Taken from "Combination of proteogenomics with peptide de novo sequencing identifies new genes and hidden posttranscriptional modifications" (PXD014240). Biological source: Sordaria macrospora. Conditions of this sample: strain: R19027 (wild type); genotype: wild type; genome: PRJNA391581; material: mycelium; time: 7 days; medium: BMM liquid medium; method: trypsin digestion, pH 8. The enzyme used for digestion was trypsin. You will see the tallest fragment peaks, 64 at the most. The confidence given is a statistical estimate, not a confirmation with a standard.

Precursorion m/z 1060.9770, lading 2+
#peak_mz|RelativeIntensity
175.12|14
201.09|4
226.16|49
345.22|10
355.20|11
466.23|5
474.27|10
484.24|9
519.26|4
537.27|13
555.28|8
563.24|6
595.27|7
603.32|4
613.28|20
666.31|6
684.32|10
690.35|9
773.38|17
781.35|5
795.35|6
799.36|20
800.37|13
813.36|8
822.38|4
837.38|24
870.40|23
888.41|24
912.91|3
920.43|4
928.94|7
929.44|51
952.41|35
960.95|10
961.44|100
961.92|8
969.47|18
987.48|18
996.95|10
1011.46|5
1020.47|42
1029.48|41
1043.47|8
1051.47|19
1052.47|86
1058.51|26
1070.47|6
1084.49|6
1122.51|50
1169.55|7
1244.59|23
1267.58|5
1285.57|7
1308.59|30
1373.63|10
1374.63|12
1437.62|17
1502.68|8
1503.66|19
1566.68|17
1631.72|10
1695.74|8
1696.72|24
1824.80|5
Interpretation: EAPKEEEWAVDM[Oxidation]SEEAVR
How sure: 0.99
Bonds covered: 14 of 17 | From protein: W2 domain-containing protein (SMACR_06459, A0A8S8ZMJ6) | Location: 216-233 | Protein's organism: Sordaria macrospora | Order not shown by the fragments: E1-A2, P3-K4, A16-V17
Peak annotations: y1 (175.12), y3 (345.22), y4 (474.27), y5 (603.32), y6 (690.35), y7 (837.38), y8 (952.41), y9 (1051.47), y10 (1122.51), y11 (1308.59), y12 (1437.62), y13 (1566.68), y14 (1695.74), y16 2+ (960.95), b2 (201.09), b5 (555.28), b6 (684.32), b7 (813.36), b9 (1070.47), b10 (1169.55), y7-CH4SO (773.38), y8-CH4SO (888.41), y9-CH4SO (987.48), y10-CH4SO (1058.51), y11-CH4SO (1244.59), y12-CH4SO (1373.63), y13-CH4SO (1502.68), y14-CH4SO (1631.72), y16-CH4SO 2+ (928.94), b5-H2O (537.27), b6-H2O (666.31), b7-H2O (795.35), p-NH3 2+ (1052.47), PKE internal (355.20), PKEE internal (484.24), PKEEE internal (613.28), PKEEEW internal (799.36), y12-CH4SO isotope (1374.63)